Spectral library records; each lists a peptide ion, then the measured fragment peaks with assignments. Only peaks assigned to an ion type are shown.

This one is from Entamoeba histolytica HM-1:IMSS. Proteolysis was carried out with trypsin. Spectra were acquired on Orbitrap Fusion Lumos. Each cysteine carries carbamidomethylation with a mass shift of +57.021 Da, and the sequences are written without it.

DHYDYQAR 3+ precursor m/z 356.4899
136.076 1.000 "immonium Y"
158.092 0.105 "y1-NH3"
175.119 0.248 "y1"
179.097 0.038 "y3-NH3++"
225.098 0.079 "a2"
229.129 0.056 "y2-NH3"
235.083 0.047 "b2-H2O"
246.156 0.296 "y2"
253.093 0.440 "b2"
374.213 0.113 "y3"
398.145 0.046 "b3-H2O"
416.157 0.132 "b3"
513.172 0.039 "b4-H2O"
531.183 0.319 "b4"
Match probability: 99%

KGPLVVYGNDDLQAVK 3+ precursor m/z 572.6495
246.181 0.135 "y2"
313.187 0.098 "internal-LQA"
317.219 0.154 "y3"
367.233 0.216 "internal-GPLV"
396.260 0.184 "b4"
428.251 0.121 "y4-NH3"
445.280 0.167 "y4"
467.335 0.230 "a5"
495.329 0.717 "b5"
558.361 0.262 "y5"
566.403 0.135 "a6"
594.397 1.000 "b6"
673.391 0.251 "y6"
757.458 0.160 "b7"
788.415 0.283 "y7"
814.480 0.141 "b8"
902.455 0.181 "y8"
942.448 0.216 "y9-NH3"
959.480 0.416 "y9"
1105.516 0.147 "y10-NH3"
1122.548 0.169 "y10"
Match probability: 99%